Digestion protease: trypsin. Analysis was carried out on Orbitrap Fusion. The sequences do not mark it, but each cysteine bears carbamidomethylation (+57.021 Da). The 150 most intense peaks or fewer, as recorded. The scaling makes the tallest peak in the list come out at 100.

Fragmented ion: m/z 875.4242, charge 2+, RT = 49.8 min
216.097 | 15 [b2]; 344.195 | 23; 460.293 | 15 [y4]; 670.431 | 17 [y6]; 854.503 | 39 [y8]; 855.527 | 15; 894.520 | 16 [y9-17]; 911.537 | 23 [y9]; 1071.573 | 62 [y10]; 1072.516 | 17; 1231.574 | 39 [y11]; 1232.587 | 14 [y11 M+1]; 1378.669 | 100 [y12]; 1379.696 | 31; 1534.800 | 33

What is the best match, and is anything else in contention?
SQGVFCCGPSPLTAIR
Certainty: 99%

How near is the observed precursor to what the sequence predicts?
Using the theoretical m/z of 875.4242, one obtains an error of 0.0 ppm.

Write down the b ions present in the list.
b2.